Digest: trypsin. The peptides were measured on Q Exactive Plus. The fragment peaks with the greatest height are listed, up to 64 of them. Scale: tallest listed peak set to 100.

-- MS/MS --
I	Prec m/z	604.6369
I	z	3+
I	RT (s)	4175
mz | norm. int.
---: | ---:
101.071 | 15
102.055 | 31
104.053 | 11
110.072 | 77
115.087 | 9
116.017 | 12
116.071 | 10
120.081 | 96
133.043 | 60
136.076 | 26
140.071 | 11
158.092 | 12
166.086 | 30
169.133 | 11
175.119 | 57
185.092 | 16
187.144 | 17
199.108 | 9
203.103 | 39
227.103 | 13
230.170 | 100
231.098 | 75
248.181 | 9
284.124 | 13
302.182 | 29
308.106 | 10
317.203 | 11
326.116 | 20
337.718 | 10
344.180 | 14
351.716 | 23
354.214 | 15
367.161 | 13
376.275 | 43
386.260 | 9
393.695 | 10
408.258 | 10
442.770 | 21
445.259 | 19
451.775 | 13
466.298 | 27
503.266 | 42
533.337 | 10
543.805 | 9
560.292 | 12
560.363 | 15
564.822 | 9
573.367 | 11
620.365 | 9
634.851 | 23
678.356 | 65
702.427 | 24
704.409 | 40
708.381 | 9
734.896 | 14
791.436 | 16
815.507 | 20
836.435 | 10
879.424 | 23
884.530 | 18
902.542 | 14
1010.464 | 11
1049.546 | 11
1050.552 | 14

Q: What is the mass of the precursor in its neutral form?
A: 1810.889 Da, calculated as (m/z − 1.00728) × 3.

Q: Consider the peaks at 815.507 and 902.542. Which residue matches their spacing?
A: Measured gap 87.035 versus residue mass 87.032: a match to serine (S).

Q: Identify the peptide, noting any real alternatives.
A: [+229.1629]-VHHVLSPEGTEAC[+57.0215]F (0.99)

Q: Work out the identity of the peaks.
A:
102.055	imm(E)
110.072	imm(H)
120.081	imm(F)
133.043	imm(C(cam))
166.086	y1
230.170	whole tag
284.124	int(PEG)
302.182	b3(2+)
308.106	y2-H2O
326.116	y2
351.716	b4(2+)
408.258	b5(2+)
442.770	b6-H2O(2+)
451.775	b6(2+)
466.298	b2
564.822	b8(2+)
634.851	b10-H2O(2+)
702.427	b4
708.381	b11(2+)
734.896	b12-H2O(2+)
815.507	b5
884.530	b6-H2O
902.542	b6

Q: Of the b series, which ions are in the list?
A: b2, b3, b4, b5, b6, b8 and b11.